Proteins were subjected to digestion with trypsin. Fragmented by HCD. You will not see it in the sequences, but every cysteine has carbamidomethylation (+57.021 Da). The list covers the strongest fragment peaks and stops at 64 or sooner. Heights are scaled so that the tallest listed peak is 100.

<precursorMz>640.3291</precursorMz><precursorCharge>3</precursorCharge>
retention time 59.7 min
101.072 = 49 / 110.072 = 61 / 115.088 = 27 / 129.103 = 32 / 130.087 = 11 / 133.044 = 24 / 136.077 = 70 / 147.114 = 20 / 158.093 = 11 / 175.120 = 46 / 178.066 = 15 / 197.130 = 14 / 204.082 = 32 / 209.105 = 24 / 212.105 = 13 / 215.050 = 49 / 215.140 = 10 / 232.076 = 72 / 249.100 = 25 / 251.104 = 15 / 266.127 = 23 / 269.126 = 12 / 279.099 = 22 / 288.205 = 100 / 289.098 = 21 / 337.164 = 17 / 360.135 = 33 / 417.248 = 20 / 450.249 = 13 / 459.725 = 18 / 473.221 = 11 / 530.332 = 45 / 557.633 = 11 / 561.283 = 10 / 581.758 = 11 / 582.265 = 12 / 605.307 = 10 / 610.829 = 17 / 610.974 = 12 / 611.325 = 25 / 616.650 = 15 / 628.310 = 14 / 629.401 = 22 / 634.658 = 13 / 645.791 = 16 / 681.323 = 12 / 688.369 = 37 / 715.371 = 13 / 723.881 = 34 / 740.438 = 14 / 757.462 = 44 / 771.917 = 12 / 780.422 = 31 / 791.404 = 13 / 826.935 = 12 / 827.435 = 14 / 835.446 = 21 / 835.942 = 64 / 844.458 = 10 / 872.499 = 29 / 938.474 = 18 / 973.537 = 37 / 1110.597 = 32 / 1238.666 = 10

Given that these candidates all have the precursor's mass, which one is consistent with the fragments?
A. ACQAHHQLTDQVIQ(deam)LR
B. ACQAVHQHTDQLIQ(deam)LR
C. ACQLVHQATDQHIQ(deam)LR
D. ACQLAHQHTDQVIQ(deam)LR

Answer: D

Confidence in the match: confident, 99%
Matched peaks:
mz,ion
288.21,y2
232.08,b2
835.94,y14-NH3++
110.07,immonium H
101.07,immonium Q
175.12,y1
530.33,y4
757.46,y6
973.54,y8
723.88,y12++
360.14,b3
1110.60,y9
204.08,a2
780.42,y13++
209.11,int. AH
133.04,immonium C(cam)
266.13,int. HQ
629.40,y5
289.10,int. CQ
835.45,y14-H2O++
417.25,y3
337.16,int. AHQ
610.83,y10-H2O++
645.79,b11++
616.65,y15+++
740.44,y6-NH3
715.37,y12-NH3++
450.25,int. QLAH
771.92,y13-NH3++
681.32,b6
582.27,b10++ iso1
581.76,b10++
158.09,y1-NH3
473.22,b4
1238.67,y10
844.46,y14++